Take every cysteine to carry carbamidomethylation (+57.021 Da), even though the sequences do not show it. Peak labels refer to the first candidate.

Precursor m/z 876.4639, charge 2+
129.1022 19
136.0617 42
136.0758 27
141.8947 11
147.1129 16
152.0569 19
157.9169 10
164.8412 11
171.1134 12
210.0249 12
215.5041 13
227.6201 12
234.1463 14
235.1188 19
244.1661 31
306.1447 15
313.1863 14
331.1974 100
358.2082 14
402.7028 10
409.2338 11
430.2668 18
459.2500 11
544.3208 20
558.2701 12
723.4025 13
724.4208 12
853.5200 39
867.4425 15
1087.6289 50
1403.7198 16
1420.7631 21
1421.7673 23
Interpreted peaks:
1087.6289 → y10
853.5200 → y8
244.1661 → y2
544.3208 → y10++
129.1022 → y1-H2O
147.1129 → y1
358.2082 → y3
171.1134 → b2
ID: AVMTFDPHPSVVLNPK
Confidence in the match: 90%
Calculated monoisotopic mass: 1750.9076 Da | Mass error: +3.2 ppm | Share of listed intensity explained: 29% | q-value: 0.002 | Observed mass: 1750.913 Da | Stretches of unproven order: A1-V2, M3-D6, P7-H8, P9-L13

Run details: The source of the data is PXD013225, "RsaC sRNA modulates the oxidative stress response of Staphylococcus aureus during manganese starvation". Origin (species): Staphylococcus aureus. Cytoplasmic protein extracts from cells grown 6 h, trypsin digestion, label-free spectral count nanoLC-MS/MS (TripleTOF 5600 or Q Exactive), in triplicate. Sample conditions: material: cytoplasmic proteins; method: label-free nanoLC-MS/MS. Enzyme used for proteolysis: trypsin.